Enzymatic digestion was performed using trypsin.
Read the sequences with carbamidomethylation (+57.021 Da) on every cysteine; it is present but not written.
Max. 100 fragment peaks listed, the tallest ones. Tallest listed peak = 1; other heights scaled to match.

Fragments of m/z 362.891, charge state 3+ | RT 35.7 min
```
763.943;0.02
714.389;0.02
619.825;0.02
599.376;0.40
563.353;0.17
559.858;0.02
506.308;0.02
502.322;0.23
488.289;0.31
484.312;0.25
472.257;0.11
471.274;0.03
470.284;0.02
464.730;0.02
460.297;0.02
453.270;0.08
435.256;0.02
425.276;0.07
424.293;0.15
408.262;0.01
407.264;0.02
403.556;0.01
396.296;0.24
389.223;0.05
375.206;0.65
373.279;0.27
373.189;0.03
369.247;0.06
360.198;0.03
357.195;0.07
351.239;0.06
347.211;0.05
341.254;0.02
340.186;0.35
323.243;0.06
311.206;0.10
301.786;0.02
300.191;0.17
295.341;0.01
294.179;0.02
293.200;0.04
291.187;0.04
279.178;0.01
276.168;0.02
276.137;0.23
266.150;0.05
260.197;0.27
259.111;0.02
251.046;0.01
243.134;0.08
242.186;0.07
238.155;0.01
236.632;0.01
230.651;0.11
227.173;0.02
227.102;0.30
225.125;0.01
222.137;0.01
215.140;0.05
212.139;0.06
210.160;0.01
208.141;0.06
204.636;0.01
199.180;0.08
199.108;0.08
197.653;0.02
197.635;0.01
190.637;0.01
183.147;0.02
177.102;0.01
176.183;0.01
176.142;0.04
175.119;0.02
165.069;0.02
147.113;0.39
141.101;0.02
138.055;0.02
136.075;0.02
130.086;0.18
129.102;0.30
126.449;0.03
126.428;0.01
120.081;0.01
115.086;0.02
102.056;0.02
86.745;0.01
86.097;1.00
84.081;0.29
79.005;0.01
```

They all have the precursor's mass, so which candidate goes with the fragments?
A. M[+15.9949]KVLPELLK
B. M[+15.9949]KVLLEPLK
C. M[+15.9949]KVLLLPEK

M[+15.9949]KVLPELLK, listed as A. The number of matched b and y ions is 10 for A, 7 for B and 6 for C.

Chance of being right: 99%
Interpreted peaks: y(1) +K (147.113), y(2) +L (260.197), y(3) +L (373.279), y(4) +E (502.322), y(5) +P (599.376), y(5) 2+ (300.191), b(2) +M[+15.9949]K (276.137), b(3) +V (375.206), b(4) +L (488.289), b(6) +PE (714.389), y(1)-H2O (129.102), y(1)-NH3 (130.086), y(2)-H2O (242.186), y(4)-H2O (484.312), y(5)-H2O 2+ (291.187), b(2)-CH4SO (212.139), b(2)-NH3 (259.111), b(3)-CH4SO (311.206), b(3)-H2O (357.195), b(4)-CH4SO (424.293), b(4)-H2O (470.284), a(3) (347.211), a(4) (460.297), internal PE-CO (199.108), internal LL-CO (199.180), internal EL-CO (215.140), internal EL-H2O (225.125), internal PE (227.102), internal LL (227.173), internal EL (243.134), internal LPE (340.186), internal KVL (341.254), internal LPEL (453.270), imm. K-NH3 (84.081), imm. L/I (86.097), imm. E (102.056)